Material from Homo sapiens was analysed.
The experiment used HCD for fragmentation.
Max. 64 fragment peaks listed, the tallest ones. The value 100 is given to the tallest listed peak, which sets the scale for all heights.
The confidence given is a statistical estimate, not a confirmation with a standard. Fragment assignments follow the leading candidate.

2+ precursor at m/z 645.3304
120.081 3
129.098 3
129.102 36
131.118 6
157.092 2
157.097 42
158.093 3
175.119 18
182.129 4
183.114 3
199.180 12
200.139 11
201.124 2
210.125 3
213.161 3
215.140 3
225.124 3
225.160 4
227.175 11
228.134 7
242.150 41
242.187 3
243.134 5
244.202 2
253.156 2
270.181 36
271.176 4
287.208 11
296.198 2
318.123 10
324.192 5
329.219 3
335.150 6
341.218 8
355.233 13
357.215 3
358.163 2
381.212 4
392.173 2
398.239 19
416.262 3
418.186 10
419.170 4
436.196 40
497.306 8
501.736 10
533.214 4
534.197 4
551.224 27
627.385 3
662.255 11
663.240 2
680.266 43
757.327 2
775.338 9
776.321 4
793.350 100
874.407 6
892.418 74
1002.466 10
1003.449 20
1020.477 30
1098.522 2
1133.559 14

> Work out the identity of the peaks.
y1 +R	175.12
y2 +C(+57.02)	335.15
y3 +T	436.20
y4 +D	551.22
y5 +E	680.27
y6 +L	793.35
y7 +V	892.42
y8 +Q	1020.48
y9 +L	1133.56
b1 +(+43.01)-L	157.10
b2 +L	270.18
b3 +Q	398.24
b4 +V	497.31
y1-NH3	158.09
y2-NH3	318.12
y3-H2O	418.19
y3-NH3	419.17
y4-H2O	533.21
y4-NH3	534.20
y5-H2O	662.26
y5-NH3	663.24
y6-H2O	775.34
y6-NH3	776.32
y7-H2O	874.41
y8-H2O	1002.47
y8-NH3	1003.45
y8-H2O²⁺	501.74
b3-NH3	381.21
b9-NH3	1098.52
a1	129.10
a2	242.19
QV-CO internal	200.14
VL internal	213.16
LE-CO internal	215.14
LE-H2O internal	225.12
QV internal	228.13
LQ internal	242.15
LE internal	243.13
LQV internal	341.22
LED internal	358.16

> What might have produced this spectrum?
(+43.01)-LLQVLEDTC(+57.02)R, 0.99

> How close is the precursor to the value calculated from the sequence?
By calculation the m/z is 645.3295, which means an error of +1.3 ppm.